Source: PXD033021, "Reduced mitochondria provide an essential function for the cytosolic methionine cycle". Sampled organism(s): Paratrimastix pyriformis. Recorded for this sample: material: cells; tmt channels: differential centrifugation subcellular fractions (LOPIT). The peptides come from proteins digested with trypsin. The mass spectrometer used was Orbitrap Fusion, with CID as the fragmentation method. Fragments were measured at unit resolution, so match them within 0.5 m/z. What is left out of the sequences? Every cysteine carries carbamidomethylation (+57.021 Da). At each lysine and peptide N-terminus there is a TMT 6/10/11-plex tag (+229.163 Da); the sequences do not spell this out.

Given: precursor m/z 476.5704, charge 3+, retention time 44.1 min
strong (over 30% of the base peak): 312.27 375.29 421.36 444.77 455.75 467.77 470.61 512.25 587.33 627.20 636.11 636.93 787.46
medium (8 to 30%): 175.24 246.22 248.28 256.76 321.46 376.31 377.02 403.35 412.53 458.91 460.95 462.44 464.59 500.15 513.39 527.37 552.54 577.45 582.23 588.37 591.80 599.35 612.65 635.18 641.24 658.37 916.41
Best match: LEDAEEHEAR 0.99
Modifications: only the fixed ones; Mass error: +0.2 ppm; Cleavages seen: 7 of 9; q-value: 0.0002; Residues the ladder does not order: L1-D3
Annotation: {"175.24": "y1", "246.22": "y2", "375.29": "y3", "512.25": "y4", "256.76": "y4++", "641.24": "y5", "321.46": "y5++", "421.36": "y7++", "587.33": "b3", "658.37": "b4", "787.46": "b5", "916.41": "b6", "458.91": "b6++", "527.37": "b7++", "591.80": "b8++", "627.20": "b9++", "470.61": "p-H2O+++", "513.39": "y4 iso1", "588.37": "b3 iso1"}